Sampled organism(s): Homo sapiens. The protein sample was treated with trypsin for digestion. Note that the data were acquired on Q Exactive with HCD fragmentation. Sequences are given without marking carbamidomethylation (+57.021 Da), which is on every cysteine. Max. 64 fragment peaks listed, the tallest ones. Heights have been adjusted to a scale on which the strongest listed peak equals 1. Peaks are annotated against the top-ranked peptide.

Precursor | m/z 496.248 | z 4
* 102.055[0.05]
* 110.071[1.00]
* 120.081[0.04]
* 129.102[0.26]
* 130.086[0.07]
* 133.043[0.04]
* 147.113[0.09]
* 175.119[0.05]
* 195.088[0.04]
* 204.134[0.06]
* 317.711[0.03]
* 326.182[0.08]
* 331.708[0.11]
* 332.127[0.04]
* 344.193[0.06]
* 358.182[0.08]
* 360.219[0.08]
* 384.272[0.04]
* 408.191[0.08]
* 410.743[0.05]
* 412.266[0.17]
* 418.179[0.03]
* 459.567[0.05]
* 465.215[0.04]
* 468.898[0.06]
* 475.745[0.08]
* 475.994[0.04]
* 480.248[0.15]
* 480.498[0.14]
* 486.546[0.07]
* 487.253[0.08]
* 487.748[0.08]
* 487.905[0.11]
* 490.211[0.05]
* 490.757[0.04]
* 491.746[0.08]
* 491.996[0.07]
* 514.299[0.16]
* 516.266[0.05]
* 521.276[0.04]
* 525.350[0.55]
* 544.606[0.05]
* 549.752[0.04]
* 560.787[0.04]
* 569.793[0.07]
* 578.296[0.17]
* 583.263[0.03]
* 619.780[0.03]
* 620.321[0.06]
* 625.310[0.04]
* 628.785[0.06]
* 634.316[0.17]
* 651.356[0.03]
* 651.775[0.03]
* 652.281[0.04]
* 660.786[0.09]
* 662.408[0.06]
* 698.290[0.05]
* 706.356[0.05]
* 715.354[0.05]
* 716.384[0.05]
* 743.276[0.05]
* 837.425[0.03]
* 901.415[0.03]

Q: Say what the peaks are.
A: 147.113 = y1; 204.134 = y2; 408.191 = y4; 521.276 = y5; 578.296 = y6; 715.354 = y7; 358.182 = y7(2+); 901.415 = y9; 660.786 = y13(2+); 486.546 = y14(3+); 412.266 = b4; 525.350 = b5; 662.408 = b6; 331.708 = b6(2+); 360.219 = b7(2+); 410.743 = b8(2+); 490.757 = b9(2+); 569.793 = b11(2+); 634.316 = b12(2+); 468.898 = b13(3+); 487.905 = b14(3+); 544.606 = b16(3+); 129.102 = y1-H2O; 130.086 = y1-NH3; 344.193 = y4-CH4SO; 514.299 = y6-CH4SO; 651.356 = y7-CH4SO; 326.182 = y7-CH4SO(2+); 837.425 = y9-CH4SO; 628.785 = y13-CH4SO(2+); 651.775 = y13-H2O(2+); 560.787 = b11-H2O(2+); 625.310 = b12-H2O(2+); 384.272 = a4; 480.248 = precursor-CH4SO(4+); 491.746 = precursor-H2O(4+); 491.996 = precursor-NH3(4+); 195.088 = HG internal; 102.055 = imm E; 110.071 = imm H; 133.043 = imm C(cam); 480.498 = precursor-CH4SO(4+)+i; 652.281 = y13-H2O(2+)+i

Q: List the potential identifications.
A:
  RALALHGTCTGEHGIGM(ox)GK (confidence 99%)

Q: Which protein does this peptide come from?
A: Probable D-lactate dehydrogenase, mitochondrial (LDHD, Q86WU2), residues 454 to 472.

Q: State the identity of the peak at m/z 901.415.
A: m/z 901.415 is y9: the last 9 residues (GEHGIGMGK), charge 1+.